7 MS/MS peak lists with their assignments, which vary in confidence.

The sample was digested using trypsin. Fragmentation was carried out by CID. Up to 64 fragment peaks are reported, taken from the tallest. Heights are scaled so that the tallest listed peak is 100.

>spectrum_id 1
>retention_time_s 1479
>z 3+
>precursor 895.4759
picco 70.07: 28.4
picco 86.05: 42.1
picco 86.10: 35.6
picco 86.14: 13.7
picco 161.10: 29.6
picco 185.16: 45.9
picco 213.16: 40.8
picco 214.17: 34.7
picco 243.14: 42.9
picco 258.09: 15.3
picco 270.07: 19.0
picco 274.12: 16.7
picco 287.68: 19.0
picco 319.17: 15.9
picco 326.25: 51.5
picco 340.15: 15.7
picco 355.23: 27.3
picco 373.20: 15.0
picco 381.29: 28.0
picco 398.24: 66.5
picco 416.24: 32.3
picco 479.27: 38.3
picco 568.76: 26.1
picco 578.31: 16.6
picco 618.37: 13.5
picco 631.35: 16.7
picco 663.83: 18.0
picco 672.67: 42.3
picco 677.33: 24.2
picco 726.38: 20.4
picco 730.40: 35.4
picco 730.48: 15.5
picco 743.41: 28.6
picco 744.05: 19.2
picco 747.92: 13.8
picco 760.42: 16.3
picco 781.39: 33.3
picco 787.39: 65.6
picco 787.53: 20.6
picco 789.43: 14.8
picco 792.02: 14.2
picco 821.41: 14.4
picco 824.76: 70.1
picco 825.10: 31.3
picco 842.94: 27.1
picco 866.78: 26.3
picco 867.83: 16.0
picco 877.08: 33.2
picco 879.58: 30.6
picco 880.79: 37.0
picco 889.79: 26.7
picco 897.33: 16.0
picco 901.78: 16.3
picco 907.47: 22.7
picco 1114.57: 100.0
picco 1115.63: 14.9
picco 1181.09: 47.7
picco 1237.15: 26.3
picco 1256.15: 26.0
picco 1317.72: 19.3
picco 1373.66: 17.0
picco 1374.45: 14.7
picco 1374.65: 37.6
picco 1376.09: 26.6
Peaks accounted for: 1114.57 y20^2; 824.76 y22^3; 326.25 b3; 185.16 a2; 213.16 b2; 86.10 immonium L/I; 70.07 immonium P; 889.79 p-NH3^3; 631.35 y6; 319.17 y3
Sequences that fit:
1. IVLMPVHTDADIDKIQLEIQAGSR plus a sodium ion in place of a proton (+21.982 Da), site not determined - 0.40
2. anything else - 0.60
Precursor neutral mass: 2683.406 Da

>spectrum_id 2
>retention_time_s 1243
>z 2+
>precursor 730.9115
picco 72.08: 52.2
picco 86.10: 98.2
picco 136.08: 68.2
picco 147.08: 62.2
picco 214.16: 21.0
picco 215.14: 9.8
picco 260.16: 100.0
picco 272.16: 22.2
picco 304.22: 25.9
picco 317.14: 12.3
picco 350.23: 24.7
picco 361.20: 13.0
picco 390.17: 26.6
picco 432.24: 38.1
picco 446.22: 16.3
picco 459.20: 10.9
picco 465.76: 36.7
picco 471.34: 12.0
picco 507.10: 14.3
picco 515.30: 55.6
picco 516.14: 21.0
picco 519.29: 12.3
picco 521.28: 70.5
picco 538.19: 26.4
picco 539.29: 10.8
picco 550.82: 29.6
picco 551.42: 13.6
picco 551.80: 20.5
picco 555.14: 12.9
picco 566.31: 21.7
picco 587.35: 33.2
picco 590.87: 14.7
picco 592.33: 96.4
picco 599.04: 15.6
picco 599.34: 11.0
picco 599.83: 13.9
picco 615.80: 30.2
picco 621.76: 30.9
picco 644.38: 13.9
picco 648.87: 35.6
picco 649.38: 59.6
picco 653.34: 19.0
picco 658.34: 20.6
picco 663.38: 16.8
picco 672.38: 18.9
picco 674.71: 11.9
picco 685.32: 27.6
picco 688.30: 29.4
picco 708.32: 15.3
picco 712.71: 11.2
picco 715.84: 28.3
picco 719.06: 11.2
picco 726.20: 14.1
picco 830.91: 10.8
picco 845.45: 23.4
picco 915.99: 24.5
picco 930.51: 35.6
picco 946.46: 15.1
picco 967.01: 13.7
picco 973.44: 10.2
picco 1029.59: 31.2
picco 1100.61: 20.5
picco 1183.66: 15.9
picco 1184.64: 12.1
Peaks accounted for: 260.16 y2; 86.10 immonium L/I; 592.33 b12-H2O^2; 521.28 b5; 147.08 y1; 649.38 b13-NH3^2; 515.30 b10^2; 72.08 immonium V; 432.24 y4; 465.76 b9^2; 648.87 b13-H2O^2; 930.51 b9; 1029.59 b10; 550.82 b11^2; 272.16 int(VAT); 1100.61 b11; 672.38 y13-H2O^2; 1183.66 b12-H2O; 361.20 y3; 1184.64 b12-NH3
Sequences that fit:
1. VNAHVPVNVVATIQ - 0.65
2. anything else - 0.35
Precursor neutral mass: 1459.808 Da

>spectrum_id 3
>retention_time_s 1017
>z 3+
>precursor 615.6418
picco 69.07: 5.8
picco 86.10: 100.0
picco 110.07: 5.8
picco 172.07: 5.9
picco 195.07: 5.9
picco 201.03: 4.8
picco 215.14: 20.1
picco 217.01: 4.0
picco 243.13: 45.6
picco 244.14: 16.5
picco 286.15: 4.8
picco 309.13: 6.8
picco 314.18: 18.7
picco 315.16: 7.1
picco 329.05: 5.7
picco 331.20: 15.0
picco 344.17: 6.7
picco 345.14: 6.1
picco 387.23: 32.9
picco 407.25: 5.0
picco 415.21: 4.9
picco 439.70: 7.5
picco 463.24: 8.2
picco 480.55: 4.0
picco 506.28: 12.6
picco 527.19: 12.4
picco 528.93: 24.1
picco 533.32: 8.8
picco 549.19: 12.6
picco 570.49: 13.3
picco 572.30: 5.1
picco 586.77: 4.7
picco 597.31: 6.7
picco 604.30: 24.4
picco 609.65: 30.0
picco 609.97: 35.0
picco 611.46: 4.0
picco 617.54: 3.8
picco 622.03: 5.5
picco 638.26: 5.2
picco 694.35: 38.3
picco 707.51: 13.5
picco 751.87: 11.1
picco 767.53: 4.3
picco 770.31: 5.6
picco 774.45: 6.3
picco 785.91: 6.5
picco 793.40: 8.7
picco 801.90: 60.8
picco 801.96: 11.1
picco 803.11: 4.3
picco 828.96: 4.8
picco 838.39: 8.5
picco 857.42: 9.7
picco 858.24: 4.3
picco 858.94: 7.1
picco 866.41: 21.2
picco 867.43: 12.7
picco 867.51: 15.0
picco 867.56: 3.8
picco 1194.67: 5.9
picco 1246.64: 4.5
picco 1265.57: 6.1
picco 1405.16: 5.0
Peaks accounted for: 86.10 immonium L/I; 801.90 y14^2; 243.13 b2; 694.35 y12^2; 609.97 p-NH3^3; 387.23 y7^2; 609.65 p-H2O^3; 866.41 y15^2; 215.14 a2; 314.18 y3-NH3; 331.20 y3; 857.42 y15-H2O^2; 793.40 y14-NH3^2; 344.17 b3
Sequences that fit:
1. IETNPCREETEIVVGR - 0.60
2. anything else - 0.40
Precursor neutral mass: 1843.904 Da

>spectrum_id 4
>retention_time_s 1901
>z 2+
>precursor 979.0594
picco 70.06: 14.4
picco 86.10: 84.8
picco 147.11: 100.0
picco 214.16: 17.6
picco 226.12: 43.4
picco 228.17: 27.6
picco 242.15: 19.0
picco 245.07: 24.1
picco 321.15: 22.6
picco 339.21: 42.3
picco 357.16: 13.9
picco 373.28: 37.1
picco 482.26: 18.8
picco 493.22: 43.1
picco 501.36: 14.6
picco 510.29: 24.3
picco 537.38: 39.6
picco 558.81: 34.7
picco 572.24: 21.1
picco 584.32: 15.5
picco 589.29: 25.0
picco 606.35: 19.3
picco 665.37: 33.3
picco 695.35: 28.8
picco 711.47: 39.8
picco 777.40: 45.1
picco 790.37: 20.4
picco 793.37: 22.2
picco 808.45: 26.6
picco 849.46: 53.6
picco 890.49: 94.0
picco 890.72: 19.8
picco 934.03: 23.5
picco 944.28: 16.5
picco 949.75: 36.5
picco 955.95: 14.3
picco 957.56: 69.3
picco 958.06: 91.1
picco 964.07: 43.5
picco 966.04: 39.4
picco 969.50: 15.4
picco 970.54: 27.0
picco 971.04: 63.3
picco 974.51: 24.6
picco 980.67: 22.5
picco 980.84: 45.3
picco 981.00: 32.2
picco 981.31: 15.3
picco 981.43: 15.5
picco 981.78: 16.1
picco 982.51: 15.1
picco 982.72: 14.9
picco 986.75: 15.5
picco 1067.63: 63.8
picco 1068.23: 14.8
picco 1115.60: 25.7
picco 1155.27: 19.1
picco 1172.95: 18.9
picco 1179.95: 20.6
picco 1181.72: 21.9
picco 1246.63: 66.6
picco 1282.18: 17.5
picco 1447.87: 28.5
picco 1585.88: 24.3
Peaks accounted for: 147.11 y1; 890.49 b7; 86.10 immonium L/I; 1246.63 b10; 1067.63 y9; 849.46 b14^2; 777.40 b6; 493.22 b3-NH3; 711.47 y6; 373.28 y3; 695.35 int(PQMPLQ); 1447.87 y13; 970.54 p-NH3^2; 1115.60 b9; 589.29 b4-H2O; 70.06 immonium P; 357.16 int(PQM)
Sequences that fit:
1. [+43.0058]-YRFPAVLPQMPLQLIK - 0.75
2. anything else - 0.25
Precursor neutral mass: 1956.104 Da

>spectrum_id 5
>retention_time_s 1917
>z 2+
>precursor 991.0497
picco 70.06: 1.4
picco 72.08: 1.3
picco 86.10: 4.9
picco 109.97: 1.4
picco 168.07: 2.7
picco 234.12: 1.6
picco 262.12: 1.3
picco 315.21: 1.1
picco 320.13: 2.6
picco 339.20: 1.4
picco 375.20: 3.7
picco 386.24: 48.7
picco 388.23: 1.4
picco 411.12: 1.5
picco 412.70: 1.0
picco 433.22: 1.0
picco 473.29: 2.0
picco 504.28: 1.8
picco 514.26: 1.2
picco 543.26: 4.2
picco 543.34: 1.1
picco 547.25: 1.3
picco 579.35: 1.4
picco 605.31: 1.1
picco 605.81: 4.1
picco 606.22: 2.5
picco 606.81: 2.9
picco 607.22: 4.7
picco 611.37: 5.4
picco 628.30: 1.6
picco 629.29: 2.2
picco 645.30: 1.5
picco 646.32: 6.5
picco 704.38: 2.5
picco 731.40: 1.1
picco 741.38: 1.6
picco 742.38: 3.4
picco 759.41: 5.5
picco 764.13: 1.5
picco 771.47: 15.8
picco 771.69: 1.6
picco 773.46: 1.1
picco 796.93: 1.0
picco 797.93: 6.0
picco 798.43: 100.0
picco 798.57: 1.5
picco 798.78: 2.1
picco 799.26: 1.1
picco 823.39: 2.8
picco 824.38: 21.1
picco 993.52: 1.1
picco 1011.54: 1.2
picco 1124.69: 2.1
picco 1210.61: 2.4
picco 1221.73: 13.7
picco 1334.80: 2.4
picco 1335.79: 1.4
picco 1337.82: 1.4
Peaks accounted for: 1221.73 y12; 646.32 b6; 759.41 b7; 611.37 y12^2; 86.10 immonium L/I; 375.20 b3; 742.38 b7-NH3; 1334.80 y13; 629.29 b6-NH3; 1124.69 y11; 473.29 y4; 234.12 a2; 628.30 b6-H2O; 741.38 b7-H2O; 70.06 immonium P; 547.25 b5; 262.12 b2; 72.08 immonium V; 731.40 a7; 993.52 b10-NH3
Sequences that fit:
1. NFLGDVIPPGITIVAQAVR as its M+1 isotope - 0.60
2. anything else - 0.40
Precursor neutral mass: 1980.085 Da (M+1 peak)

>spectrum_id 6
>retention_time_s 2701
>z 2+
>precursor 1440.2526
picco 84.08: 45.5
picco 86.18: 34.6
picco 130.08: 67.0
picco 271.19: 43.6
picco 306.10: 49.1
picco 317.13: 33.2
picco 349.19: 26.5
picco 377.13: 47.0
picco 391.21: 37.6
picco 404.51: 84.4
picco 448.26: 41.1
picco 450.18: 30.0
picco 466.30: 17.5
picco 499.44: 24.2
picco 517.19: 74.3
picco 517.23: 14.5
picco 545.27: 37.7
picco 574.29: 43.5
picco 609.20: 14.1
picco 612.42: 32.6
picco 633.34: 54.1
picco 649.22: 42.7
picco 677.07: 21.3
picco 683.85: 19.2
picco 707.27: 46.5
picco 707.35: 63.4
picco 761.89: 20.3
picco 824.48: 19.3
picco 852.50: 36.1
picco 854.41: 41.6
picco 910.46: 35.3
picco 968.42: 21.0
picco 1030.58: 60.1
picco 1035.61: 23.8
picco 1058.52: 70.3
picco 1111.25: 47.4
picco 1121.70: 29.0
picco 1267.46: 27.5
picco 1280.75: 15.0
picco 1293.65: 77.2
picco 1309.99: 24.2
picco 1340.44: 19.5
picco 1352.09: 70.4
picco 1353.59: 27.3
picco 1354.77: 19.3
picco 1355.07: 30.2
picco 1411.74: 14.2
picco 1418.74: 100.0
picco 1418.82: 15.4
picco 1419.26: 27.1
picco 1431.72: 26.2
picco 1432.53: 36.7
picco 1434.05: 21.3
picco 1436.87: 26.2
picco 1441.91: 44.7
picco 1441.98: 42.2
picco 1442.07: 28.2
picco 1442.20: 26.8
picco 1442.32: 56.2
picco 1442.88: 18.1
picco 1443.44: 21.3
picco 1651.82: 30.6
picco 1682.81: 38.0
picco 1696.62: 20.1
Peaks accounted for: nothing assigned
Sequences that fit: no reliable match
Precursor neutral mass: 2878.491 Da

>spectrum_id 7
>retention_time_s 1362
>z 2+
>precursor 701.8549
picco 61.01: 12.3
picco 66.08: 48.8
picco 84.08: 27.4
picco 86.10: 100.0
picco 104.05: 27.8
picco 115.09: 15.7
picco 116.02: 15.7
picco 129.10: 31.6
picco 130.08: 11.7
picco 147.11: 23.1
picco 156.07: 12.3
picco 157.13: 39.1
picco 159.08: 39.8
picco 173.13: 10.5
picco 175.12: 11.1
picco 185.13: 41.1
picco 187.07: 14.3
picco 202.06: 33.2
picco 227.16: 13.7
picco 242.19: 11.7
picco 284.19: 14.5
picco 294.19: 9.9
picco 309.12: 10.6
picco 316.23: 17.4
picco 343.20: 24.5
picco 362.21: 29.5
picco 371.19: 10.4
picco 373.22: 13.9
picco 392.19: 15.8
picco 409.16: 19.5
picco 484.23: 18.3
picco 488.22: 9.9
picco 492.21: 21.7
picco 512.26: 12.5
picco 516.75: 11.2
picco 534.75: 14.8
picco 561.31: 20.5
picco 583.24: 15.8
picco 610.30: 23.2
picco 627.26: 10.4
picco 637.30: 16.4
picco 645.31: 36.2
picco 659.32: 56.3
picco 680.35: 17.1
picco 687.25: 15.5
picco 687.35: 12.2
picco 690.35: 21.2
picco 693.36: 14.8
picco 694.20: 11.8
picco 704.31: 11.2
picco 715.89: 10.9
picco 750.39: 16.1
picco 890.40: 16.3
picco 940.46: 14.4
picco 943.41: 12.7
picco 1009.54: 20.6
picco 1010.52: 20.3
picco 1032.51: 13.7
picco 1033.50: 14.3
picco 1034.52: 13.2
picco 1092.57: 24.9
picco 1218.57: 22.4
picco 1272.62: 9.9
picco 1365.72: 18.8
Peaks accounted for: 86.10 immonium L/I; 185.13 b2; 157.13 a2; 645.31 y11^2; 343.20 a4; 1218.57 y10; 690.35 y5; 561.31 y4; 583.24 b6-NH3; 1032.51 y8; 516.75 y8^2; 175.12 y1; 371.19 b4
Sequences that fit:
1. IAN[+0.9840]ADNLESIWR - 0.98
Mods: deamidation on N3
Elemental formula: C61H95N17O21
Precursor neutral mass: 1401.695 Da